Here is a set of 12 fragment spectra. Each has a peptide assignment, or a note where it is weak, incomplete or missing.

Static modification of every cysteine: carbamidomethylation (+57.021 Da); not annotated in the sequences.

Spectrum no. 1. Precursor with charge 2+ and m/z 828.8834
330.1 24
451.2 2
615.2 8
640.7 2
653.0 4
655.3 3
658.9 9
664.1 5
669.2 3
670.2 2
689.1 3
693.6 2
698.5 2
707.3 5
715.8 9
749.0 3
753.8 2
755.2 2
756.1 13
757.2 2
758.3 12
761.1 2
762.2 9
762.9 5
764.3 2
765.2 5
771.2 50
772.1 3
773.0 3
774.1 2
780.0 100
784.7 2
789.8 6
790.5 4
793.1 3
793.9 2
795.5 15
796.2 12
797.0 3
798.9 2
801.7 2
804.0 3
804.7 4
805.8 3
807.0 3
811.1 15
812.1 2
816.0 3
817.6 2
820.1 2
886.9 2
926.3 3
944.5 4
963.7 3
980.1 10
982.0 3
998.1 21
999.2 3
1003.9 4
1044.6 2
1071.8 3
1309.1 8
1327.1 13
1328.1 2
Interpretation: no peptide assigned

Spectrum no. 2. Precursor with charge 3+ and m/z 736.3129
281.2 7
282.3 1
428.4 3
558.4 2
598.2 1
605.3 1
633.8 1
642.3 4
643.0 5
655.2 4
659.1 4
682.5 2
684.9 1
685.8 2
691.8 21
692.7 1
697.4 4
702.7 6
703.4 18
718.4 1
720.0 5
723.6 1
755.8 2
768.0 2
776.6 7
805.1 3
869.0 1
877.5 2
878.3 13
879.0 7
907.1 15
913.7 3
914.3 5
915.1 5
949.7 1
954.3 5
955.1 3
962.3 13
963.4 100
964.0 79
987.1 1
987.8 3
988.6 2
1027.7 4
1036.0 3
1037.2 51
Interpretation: no reliable match

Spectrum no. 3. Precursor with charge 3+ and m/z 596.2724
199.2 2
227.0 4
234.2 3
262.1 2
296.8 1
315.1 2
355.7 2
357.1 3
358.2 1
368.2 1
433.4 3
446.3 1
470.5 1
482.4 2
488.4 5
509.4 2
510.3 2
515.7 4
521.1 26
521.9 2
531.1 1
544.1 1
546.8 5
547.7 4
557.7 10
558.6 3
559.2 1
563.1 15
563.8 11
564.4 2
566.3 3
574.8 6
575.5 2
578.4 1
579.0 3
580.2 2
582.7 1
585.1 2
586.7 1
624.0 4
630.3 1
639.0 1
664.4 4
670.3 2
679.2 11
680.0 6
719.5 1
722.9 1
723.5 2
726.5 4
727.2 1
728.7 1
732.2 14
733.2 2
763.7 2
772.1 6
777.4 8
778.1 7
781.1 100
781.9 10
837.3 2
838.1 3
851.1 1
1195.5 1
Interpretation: LLWQSS[+79.9663]DVADSRDSK (fairly high)
Modified residues: phosphorylation on S6; Calculated monoisotopic mass: 1785.7935 Da
Annotation:
* 234.2 = y2
* 624.0 = y11(2+)
* 781.1 = y13(2+)
* 521.1 = y13(3+)
* 837.3 = y14(2+)
* 227.0 = b2
* 574.8 = y11-98(2+)
* 732.2 = y13-98(2+)
* 199.2 = a2
* 679.2 = y12-17(2+) or y12-18(2+)
* 563.8 = prec-98(3+)

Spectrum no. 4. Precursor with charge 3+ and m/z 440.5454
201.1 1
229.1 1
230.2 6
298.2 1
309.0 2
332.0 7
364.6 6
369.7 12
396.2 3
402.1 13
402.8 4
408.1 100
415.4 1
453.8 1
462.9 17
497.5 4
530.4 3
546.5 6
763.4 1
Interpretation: DIS[+79.9663]PPRDAGRR (medium)
Annotation:
* 230.2 = y4(2+)
* 462.9 = y8(2+)
* 309.0 = y8(3+)
* 546.5 = y9(2+)
* 402.1 = y10(3+)
* 396.2 = b3
* 497.5 = y9-98(2+)
* 332.0 = y9-98(3+)
* 369.7 = y10-98(3+)
* 298.2 = b3-98
* 763.4 = b7-98
* 408.1 = prec-98(3+)

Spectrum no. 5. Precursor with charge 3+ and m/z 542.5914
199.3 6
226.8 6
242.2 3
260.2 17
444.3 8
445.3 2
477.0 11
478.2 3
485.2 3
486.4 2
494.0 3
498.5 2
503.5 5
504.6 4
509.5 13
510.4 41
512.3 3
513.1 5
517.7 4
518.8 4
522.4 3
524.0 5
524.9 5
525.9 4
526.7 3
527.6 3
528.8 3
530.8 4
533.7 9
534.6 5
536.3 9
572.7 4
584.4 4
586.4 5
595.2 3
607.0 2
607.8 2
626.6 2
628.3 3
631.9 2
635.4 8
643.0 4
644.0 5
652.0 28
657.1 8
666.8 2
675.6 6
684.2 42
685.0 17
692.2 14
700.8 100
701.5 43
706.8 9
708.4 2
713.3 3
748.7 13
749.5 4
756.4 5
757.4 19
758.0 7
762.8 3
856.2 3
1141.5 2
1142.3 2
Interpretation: none found

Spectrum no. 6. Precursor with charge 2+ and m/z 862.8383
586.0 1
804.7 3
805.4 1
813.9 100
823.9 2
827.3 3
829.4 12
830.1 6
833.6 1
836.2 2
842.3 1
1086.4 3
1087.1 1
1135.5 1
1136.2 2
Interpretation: none found

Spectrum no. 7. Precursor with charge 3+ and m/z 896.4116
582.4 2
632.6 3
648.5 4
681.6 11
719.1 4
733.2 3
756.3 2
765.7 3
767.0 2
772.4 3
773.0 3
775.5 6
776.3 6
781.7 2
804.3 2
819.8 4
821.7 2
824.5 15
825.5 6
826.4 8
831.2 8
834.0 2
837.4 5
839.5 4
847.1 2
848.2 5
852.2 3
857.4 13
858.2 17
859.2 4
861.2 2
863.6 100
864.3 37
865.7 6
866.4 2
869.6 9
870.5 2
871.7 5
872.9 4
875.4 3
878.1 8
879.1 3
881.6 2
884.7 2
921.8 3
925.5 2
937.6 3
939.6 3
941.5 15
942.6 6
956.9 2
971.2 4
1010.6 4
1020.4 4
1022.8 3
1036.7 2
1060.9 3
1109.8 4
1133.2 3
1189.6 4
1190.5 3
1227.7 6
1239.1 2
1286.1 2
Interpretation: unidentified

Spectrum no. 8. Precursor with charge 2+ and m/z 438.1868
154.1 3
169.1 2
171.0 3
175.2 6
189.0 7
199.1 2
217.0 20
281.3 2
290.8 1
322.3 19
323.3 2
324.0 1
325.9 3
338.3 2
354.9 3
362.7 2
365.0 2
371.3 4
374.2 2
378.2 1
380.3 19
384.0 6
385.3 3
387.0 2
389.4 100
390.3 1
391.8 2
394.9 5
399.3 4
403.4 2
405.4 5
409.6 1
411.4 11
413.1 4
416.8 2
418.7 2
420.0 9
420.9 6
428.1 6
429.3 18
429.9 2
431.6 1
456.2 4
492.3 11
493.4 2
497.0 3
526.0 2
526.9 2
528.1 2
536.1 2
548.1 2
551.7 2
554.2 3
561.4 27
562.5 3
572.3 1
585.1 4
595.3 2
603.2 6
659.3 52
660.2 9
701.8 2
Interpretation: SES[+79.9663]GIFR (medium)
Annotation:
* 175.2 = y1
* 322.3 = y2
* 492.3 = y4
* 659.3 = y5
* 217.0 = b2
* 384.0 = b3
* 554.2 = b5
* 561.4 = y5-98
* 199.1 = b2-18
* 456.2 = b5-98
* 603.2 = b6-98
* 189.0 = a2
* 389.4 = prec-98(2+)
* 429.3 = prec-18(2+)
* 493.4 = y4+i
* 562.5 = y5-98+i
* 660.2 = y5+i

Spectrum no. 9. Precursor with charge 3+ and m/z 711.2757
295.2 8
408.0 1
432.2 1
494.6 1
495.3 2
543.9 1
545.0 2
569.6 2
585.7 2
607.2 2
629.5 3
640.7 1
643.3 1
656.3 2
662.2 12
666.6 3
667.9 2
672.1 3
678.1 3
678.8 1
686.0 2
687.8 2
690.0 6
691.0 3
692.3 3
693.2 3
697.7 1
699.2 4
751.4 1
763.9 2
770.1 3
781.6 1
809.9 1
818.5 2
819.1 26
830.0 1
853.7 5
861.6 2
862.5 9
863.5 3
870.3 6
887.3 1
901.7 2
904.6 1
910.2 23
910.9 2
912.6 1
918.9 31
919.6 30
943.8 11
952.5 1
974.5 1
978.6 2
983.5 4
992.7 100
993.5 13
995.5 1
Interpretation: unassigned

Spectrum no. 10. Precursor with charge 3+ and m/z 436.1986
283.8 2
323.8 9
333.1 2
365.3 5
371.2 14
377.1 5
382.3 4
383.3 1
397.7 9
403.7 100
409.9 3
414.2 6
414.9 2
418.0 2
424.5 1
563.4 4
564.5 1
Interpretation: unknown

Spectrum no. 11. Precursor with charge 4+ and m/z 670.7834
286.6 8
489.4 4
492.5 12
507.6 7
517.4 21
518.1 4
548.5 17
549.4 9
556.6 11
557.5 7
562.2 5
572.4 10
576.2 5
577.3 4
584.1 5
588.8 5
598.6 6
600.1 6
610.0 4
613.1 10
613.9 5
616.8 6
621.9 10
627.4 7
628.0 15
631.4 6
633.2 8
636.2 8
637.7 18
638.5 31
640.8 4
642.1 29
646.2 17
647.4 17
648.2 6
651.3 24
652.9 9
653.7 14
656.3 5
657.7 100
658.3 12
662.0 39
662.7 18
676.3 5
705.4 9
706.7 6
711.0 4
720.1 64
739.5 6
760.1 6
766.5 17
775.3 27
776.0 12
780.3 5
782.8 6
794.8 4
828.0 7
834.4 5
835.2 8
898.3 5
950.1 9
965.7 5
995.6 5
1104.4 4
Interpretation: QAHETSEDDTQSSNS[+79.9663]PKADDGKPR (medium) or QAHETSEDDTQSS[+79.9663]NSPKADDGKPR (very low)
The doubt is over which residue is modified.
Annotation (first sequence):
* 572.4 = y5
* 492.5 = y9(2+)
* 720.1 = y13(2+)
* 834.4 = y15(2+)
* 556.6 = y15(3+)
* 705.4 = y19(3+)
* 898.3 = b8
* 621.9 = b11(2+)
* 636.2 = b6-18

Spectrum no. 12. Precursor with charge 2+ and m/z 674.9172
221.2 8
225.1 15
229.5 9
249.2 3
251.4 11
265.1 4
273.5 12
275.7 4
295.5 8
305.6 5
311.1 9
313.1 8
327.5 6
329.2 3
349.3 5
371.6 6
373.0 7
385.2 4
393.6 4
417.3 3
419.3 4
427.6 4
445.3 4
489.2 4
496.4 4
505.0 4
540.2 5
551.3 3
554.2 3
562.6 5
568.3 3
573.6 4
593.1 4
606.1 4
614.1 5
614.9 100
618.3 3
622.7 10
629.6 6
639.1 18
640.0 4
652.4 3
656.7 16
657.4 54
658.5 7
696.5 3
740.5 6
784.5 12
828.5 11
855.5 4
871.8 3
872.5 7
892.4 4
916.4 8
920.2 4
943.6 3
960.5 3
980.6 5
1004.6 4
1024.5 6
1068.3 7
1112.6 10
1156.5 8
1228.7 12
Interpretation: no reliable match

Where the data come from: Sample origin: Arabidopsis thaliana. The proteins underwent trypsin digestion. These spectra were measured on LTQ Orbitrap. Fragment m/z values are accurate only to about 0.5.